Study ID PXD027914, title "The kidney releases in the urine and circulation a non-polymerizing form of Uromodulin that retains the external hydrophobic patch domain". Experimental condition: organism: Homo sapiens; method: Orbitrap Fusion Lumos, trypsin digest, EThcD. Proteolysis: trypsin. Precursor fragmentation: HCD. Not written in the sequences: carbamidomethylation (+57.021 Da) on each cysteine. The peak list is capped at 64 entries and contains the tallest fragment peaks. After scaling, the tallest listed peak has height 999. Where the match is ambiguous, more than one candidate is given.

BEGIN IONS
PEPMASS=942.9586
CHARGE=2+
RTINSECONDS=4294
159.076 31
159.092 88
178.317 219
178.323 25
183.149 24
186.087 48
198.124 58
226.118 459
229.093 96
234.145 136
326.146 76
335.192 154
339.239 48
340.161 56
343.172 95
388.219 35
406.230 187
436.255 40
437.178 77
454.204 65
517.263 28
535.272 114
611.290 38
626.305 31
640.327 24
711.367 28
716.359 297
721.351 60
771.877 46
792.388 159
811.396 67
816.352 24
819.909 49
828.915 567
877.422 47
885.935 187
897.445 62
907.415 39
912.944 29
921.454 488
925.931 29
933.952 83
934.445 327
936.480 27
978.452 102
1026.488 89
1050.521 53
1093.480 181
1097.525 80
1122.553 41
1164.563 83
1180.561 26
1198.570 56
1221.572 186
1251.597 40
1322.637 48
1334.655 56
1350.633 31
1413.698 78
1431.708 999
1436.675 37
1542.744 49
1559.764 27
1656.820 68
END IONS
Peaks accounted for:
imm W: 159.092
int. PQ-CO: 198.124
int. PQ: 226.118
b2: 229.093
y2: 234.145
b3: 326.146
y3: 335.192
int. PIK: 339.239
int. NPQ: 340.161
y4-H2O: 388.219
y4: 406.230
int. PQPI: 436.255
b4-NH3: 437.178
b4: 454.204
y5-H2O: 517.263
y5: 535.272
y11^2: 611.290
int. PIKDAD: 640.327
y13^2: 716.359
y6: 721.351
y14-NH3^2: 771.877
y7: 792.388
y15-H2O^2: 819.909
y15^2: 828.915
y16-NH3^2: 877.422
y16^2: 885.935
y8: 907.415
prec-H2O^2: 933.952
prec-NH3^2: 934.445
y9: 978.452
y10: 1093.480
b11: 1164.563
y11: 1221.572
y12: 1334.655
b12: 1350.633
y13-H2O: 1413.698
y13: 1431.708
y14-NH3: 1542.744
y14: 1559.764
y15: 1656.820
Interpretation: [+43.0058]-ANPQPIKDADAWEATSK
Match confidence: 85%
Modifications: carbamylation on the N-terminus | Calculated monoisotopic mass: 1883.9014 Da | Intensity explained: 76% | Order taken from the database: S16-K17